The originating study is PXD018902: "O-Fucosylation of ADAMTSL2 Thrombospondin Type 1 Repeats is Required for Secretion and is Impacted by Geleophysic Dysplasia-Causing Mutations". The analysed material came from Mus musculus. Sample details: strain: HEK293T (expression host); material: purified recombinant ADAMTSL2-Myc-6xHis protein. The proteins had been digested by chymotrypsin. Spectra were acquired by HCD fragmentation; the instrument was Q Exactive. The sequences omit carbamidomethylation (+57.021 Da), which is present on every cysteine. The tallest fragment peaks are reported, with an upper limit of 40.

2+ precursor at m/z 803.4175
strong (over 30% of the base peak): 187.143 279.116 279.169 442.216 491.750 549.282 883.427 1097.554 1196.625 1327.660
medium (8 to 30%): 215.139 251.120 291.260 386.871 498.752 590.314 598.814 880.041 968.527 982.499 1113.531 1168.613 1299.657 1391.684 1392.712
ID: TLPRSPTSQEVMFL
Posterior probability: 0.90
Could also be: none in contention
Mods: none
Formula: C71H116N18O22S
Precursor mass error: -1.7 ppm
Protein match: Alpha-2-macroglobulin (A2M, Q7SIH1)
Position in protein: 90-103
Taxon: Bos taurus
Order taken from the database: T1-L2, P3-E10, F13-L14
Matched peaks:
1097.554 b10
279.169 y2
187.143 a2
1327.660 b12
549.282 b10++
1196.625 b11
279.116 int(MF)
215.139 b2
598.814 b11++
251.120 int(MF-CO)
1391.684 y12